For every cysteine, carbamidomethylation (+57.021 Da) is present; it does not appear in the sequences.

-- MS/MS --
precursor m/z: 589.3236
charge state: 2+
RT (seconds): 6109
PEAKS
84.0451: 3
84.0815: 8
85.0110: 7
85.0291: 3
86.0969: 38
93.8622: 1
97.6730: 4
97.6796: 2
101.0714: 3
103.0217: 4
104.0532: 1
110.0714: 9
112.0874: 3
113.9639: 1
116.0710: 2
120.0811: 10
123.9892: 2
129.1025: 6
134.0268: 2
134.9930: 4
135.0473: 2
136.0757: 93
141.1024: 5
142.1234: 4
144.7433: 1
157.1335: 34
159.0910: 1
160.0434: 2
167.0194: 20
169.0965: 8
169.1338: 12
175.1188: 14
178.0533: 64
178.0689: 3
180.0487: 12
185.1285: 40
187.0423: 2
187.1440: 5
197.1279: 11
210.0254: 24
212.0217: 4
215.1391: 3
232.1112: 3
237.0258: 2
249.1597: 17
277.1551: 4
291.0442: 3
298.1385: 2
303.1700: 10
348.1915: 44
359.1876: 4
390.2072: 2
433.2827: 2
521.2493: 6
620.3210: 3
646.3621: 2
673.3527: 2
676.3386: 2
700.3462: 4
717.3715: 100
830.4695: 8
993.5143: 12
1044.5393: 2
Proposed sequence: AIYIPVMTNR (0.99)
Mass error: +0.1 ppm
Matched intensity: 62%
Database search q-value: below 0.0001
Protein: ATP synthase F1 subunit gamma protein (LtaPh_2121000, A0A640KHE2)
Protein's organism: Leishmania tarentolae
Neutral mass: 1176.633 Da
Residues whose order the peaks leave open: A1-I2, T8-N9
Interpreted peaks:
175.12: y1+
390.21: y3+
521.25: y4+
620.32: y5+
717.37: y6+
359.19: y6++
993.51: y8+
185.13: b2+
348.19: b3+
700.35: y6-NH3+
157.13: a2+
169.13: int(PV-CO)
197.13: int(PV)
249.16: int(IY-CO)
277.16: int(IY)
86.10: imm L/I
104.05: imm M
112.09: imm R-NH3
136.08: imm Y

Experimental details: The study's record names Leishmania tarentolae and Trypanosoma cruzi cruzi. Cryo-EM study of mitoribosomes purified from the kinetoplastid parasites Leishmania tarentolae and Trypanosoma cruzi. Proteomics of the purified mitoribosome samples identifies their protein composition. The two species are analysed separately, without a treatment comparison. Proteins were subjected to digestion with trypsin. Fragmentation by HCD; spectra measured on Q Exactive.